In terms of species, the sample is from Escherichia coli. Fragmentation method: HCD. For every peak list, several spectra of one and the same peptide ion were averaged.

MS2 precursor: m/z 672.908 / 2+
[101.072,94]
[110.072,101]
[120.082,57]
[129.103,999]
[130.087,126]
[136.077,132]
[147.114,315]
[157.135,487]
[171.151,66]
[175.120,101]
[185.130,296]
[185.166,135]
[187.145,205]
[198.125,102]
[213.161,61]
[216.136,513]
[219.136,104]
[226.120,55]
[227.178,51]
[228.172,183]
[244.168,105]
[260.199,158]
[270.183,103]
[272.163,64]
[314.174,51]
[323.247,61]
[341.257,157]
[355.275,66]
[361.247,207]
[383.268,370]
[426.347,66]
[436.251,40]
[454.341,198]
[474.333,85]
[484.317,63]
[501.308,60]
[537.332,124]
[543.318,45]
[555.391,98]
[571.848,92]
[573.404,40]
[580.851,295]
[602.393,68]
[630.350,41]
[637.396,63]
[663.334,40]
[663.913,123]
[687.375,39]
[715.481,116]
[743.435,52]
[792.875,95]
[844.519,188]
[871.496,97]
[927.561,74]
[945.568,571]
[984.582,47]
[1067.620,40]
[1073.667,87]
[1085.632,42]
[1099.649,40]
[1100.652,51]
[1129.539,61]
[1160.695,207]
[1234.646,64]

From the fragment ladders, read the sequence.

The precursor sits at m/z 672.908 with charge 2+, so the neutral mass is 1343.801 Da.

y fragments, read from the C-terminus, starting with one water and one proton (19.018):
y1 147.114: +128.096 = K
y2 260.199: +113.085 = L/I
y3 361.247: +101.048 = T
y4 474.333: +113.086 = L/I
y5 602.393: +128.060 = Q
y6 715.481: +113.088 = L/I
y7 844.519: +129.038 = E
y8 945.568: +101.049 = T
y9 1073.667: +128.099 = K
y10 1160.695: +87.028 = S
Gap between the last y ion and the whole peptide (MH+): 184.11 = perhaps A + L/I (order unknown)

b ions, from the N-terminus, starting at a proton (1.007):
b2 185.130: +184.123 = perhaps A + L/I (order unknown)
b3 272.163: +87.033 = S
b5 501.308: +229.145 = perhaps K + T (order unknown)
b6 630.350: +129.042 = E
b7 743.435: +113.085 = L/I
b8 871.496: +128.061 = Q
b9 984.582: +113.086 = L/I
b10 1085.632: +101.050 = T
Gap from the last b ion to MH+ - H2O: 241.17 = perhaps K + L/I (order unknown)

Result: <184.123>SKTELQLTLK, incomplete where a mass is shown. L is written for L/I.

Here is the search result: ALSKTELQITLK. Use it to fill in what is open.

AL accounts for the 184.123 gap (calc. 184.121).
Its calculated mass is 1343.802 Da, and the precursor gives 1343.801.

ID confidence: high
Fragment annotation:
imm Q	101.072
y(1)-H2O	129.103
y(1)-NH3	130.087
y(1)	147.114
a(2)	157.135
b(2)	185.130
int. SK-H2O	198.125
int. SK	216.136
a(3)	244.168
y(2)	260.199
b(3)	272.163
y(3)	361.247
b(8)++	436.251
y(4)	474.333
b(5)	501.308
y(9)++	537.332
b(10)++	543.318
y(10)-H2O++	571.848
y(10)++	580.851
y(5)	602.393
b(6)	630.350
y(11)++	637.396
precursor-H2O++	663.913
y(6)	715.481
b(7)	743.435
y(7)	844.519
b(8)	871.496
y(8)-H2O	927.561
y(8)	945.568
b(9)	984.582
b(10)-H2O	1067.620
y(9)	1073.667
b(10)	1085.632
y(10)	1160.695